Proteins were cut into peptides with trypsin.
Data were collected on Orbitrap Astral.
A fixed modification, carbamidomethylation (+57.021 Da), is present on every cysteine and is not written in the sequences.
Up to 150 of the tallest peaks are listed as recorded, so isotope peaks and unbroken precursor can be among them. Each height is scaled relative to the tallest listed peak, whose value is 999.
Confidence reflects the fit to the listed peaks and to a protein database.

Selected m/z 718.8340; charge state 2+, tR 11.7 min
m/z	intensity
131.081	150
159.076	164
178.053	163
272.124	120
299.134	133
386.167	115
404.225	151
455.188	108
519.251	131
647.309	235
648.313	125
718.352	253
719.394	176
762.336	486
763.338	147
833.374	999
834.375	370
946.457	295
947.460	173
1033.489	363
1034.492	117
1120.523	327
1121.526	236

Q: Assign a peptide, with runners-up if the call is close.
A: {"GTGTSSLADQDQTR": "very strong"}

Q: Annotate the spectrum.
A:
m/z 404.225: y3
m/z 519.251: y4
m/z 647.309: y5
m/z 762.336: y6
m/z 833.374: y7
m/z 946.457: y8
m/z 1033.489: y9
m/z 1120.523: y10
m/z 159.076: b2
m/z 299.134: b4-H2O
m/z 386.167: b5-H2O
m/z 131.081: a2
m/z 648.313: y5 M+1
m/z 763.338: y6 M+1
m/z 834.375: y7 M+1
m/z 947.460: y8 M+1
m/z 1034.492: y9 M+1
m/z 1121.526: y10 M+1

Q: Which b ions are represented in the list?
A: b2.

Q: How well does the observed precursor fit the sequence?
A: That is an error of -0.3 ppm, since the calculated m/z is 718.8342.

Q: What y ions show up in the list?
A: y3, y4, y5, y6, y7, y8, y9 and y10.